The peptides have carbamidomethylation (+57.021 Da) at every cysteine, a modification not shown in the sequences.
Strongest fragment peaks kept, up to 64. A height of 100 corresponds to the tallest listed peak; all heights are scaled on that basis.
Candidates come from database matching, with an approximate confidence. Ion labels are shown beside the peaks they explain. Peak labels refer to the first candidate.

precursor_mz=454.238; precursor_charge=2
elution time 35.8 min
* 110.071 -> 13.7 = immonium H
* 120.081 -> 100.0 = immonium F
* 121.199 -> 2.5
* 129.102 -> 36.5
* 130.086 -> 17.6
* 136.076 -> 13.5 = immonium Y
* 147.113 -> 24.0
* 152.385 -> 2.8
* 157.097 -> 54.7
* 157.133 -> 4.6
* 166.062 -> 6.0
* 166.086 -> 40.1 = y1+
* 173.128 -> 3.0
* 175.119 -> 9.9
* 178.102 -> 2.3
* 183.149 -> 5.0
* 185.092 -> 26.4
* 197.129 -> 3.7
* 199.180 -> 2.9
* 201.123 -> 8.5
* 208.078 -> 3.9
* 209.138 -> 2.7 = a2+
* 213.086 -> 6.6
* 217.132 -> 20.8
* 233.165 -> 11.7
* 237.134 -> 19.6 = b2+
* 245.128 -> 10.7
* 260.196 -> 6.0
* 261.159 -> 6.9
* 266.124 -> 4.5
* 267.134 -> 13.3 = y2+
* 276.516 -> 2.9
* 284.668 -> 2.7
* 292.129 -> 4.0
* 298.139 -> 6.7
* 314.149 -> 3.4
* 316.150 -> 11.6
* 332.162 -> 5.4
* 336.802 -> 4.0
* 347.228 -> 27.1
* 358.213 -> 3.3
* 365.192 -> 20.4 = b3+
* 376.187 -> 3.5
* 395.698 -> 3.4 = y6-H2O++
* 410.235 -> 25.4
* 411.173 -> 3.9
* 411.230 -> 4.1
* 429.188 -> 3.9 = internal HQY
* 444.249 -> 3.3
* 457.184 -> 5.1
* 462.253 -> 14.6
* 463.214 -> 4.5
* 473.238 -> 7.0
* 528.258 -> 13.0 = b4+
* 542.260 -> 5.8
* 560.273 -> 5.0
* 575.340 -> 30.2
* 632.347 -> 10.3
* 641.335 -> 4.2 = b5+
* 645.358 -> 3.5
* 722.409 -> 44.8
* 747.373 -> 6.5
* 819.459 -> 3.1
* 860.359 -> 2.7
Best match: VHQYLTF - fairly high
Modified residues: none
Formula: C44H62N10O11
Precursor neutral mass: 906.461 Da
Peptide ends: one end was not made by the enzyme
Stretches of unproven order: V1-H2

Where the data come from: enzyme=trypsin. MS instrument: Q Exactive | fragmentation: HCD.